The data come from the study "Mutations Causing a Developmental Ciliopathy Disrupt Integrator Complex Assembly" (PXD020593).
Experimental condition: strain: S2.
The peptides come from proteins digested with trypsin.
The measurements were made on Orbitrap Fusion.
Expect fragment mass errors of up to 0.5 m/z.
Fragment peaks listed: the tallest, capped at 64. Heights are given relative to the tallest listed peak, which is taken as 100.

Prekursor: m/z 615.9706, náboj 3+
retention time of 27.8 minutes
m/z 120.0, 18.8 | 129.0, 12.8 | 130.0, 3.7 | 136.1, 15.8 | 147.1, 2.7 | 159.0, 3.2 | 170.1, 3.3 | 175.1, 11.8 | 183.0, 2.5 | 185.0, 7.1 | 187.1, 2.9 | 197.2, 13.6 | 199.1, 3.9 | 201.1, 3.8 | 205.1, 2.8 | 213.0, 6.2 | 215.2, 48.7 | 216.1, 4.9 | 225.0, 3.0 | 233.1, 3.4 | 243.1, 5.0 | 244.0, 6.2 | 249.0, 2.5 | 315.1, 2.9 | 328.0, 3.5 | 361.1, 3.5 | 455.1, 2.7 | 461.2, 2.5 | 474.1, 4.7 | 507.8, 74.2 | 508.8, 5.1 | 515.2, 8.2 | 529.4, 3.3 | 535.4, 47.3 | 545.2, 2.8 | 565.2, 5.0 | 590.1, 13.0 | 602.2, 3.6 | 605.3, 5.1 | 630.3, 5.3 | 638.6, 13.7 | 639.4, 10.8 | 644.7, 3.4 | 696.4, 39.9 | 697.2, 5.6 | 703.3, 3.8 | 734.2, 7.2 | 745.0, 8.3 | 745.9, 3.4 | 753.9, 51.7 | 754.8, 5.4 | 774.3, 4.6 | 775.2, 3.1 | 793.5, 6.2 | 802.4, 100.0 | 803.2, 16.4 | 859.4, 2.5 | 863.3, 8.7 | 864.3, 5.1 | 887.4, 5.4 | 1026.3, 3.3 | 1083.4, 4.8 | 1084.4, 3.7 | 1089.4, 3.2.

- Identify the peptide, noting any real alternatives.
  EIPDDFDLRDDNLLR
Assignment confidence: near certain

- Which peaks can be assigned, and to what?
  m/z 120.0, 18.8 Imm-F | 129.0, 12.8 unknown | 130.0, 3.7 unknown | 136.1, 15.8 unknown | 147.1, 2.7 unknown | 159.0, 3.2 unknown | 170.1, 3.3 unknown | 175.1, 11.8 y1 | 183.0, 2.5 unknown | 185.0, 7.1 unknown | 187.1, 2.9 unknown | 197.2, 13.6 unknown | 199.1, 3.9 unknown | 201.1, 3.8 unknown | 205.1, 2.8 unknown | 213.0, 6.2 unknown | 215.2, 48.7 a2 | 216.1, 4.9 unknown | 225.0, 3.0 b2-H2O | 233.1, 3.4 unknown | 243.1, 5.0 b2 | 244.0, 6.2 unknown | 249.0, 2.5 unknown | 315.1, 2.9 unknown | 328.0, 3.5 unknown | 361.1, 3.5 unknown | 455.1, 2.7 b4 | 461.2, 2.5 unknown | 474.1, 4.7 unknown | 507.8, 74.2 y8²⁺ | 508.8, 5.1 unknown | 515.2, 8.2 y4 | 529.4, 3.3 unknown | 535.4, 47.3 y13³⁺ | 545.2, 2.8 unknown | 565.2, 5.0 y9²⁺ | 590.1, 13.0 unknown | 602.2, 3.6 unknown | 605.3, 5.1 unknown | 630.3, 5.3 y5 | 638.6, 13.7 y10²⁺ | 639.4, 10.8 unknown | 644.7, 3.4 unknown | 696.4, 39.9 y11²⁺ | 697.2, 5.6 unknown | 703.3, 3.8 unknown | 734.2, 7.2 unknown | 745.0, 8.3 y12-H2O²⁺ or y6 | 745.9, 3.4 unknown | 753.9, 51.7 y12²⁺ | 754.8, 5.4 unknown | 774.3, 4.6 unknown | 775.2, 3.1 unknown | 793.5, 6.2 unknown | 802.4, 100.0 y13²⁺ | 803.2, 16.4 unknown | 859.4, 2.5 unknown | 863.3, 8.7 unknown | 864.3, 5.1 unknown | 887.4, 5.4 unknown | 1026.3, 3.3 unknown | 1083.4, 4.8 unknown | 1084.4, 3.7 unknown | 1089.4, 3.2 unknown.

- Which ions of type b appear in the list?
  b2 and b4.

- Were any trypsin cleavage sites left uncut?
  1 found, after R9.

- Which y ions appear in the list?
  y1, y4, y5, y8, y9, y10, y11, y12 and y13.

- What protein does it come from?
  polynucleotide adenylyltransferase (hrg, A0A0B4KG96, Drosophila melanogaster), residues 185 to 199.